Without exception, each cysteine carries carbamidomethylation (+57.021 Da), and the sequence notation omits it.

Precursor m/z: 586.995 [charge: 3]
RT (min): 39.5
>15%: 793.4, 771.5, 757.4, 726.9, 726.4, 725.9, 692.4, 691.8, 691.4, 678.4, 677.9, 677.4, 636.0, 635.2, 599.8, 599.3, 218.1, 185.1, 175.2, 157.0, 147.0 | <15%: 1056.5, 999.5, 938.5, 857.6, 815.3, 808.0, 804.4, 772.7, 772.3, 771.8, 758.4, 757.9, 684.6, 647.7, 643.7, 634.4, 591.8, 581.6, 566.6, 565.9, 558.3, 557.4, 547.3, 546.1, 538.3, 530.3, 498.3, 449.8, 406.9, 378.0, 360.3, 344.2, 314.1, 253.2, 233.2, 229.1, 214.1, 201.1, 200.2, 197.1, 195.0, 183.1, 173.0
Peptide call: LRFEPVRGLEAICAK (very strong, 99%)
Modified residues: only the fixed ones; Calculated mass: 1757.9611 Da; Backbone bonds with an ion: 8 of 14; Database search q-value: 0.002; Protein: Delta(24)-sterol reductase (DHCR24, Q15392); Stretches of unproven order: L1-R7
Identified fragments: {"y1": 147.0, "y2": 218.1, "y3-18": 360.3, "b7(2+)": 449.8, "b10(2+)": 599.3, "b11(2+)": 635.2, "y6": 691.4, "b12(2+)": 691.8, "b13(2+)": 771.5, "y7": 804.4}

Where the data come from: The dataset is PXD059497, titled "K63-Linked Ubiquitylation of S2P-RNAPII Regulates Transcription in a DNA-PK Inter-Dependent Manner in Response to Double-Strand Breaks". The origin of the sample is Homo sapiens. Sample details: strain: U2OS; material: cell lysate immunoprecipitate; treatment: neocarzinostatin; time: 30 min; antibody: S2P-RNAPII; extract: immunoprecipitation, on-bead digestion. The sample was digested using trypsin. Fragmentation was carried out by HCD, with Orbitrap Fusion Lumos as the instrument. MS2 resolution: low (0.5 m/z tolerance).